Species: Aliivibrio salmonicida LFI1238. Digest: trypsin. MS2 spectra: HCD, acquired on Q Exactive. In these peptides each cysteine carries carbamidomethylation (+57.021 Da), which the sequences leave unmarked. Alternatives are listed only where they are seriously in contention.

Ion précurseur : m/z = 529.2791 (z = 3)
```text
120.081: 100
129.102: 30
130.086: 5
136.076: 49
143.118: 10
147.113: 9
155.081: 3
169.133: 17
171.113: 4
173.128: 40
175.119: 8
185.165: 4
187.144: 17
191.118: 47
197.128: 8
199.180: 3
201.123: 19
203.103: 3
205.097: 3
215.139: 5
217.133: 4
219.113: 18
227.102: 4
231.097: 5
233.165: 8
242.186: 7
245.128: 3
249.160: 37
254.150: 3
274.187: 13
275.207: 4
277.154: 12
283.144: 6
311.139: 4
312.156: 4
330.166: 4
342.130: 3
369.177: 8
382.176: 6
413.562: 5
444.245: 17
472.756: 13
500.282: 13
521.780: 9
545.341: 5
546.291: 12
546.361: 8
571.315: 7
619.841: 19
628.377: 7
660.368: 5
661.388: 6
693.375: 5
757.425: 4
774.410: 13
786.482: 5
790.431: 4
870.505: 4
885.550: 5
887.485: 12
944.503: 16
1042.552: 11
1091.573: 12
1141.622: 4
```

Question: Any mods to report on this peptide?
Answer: No modifications to list.

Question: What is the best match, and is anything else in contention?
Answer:
#1 AFYIFGPEDGTLKK: very strong, 99%

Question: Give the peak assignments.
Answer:
- F immonium, 120.081
- Y immonium, 136.076
- a_2, 191.118
- int YI-CO, 249.160
- y_1-H2O, 129.102
- b_2, 219.113
- int TL-CO, 187.144
- y_8^2, 444.245
- y_9, 944.503
- y_9^2, 472.756
- y_10, 1091.573
- y_8, 887.485
- int YI, 277.154
- y_10^2, 546.291
- y_1, 147.113
- int TL-H2O, 197.128
- y_5, 546.361
- int LK, 242.186
- b_3, 382.176
- y_6, 661.388
- int FY-CO, 283.144
- y_1-NH3, 130.086
- int TL, 215.139
- int FY, 311.139
- int PE, 227.102
- y_7, 790.431
- y_2, 275.207
- int GP, 155.081
- int FG, 205.097
- int PED, 342.130
Likely interfering peptide: SLFPVGDLEKPEVR (3+), giving y_1 175.119, b_2 201.123, y_2 274.187, y_4 500.282, y_5 628.377, y_6 757.425, y_7 870.505, y_9 1042.552, y_10 1141.622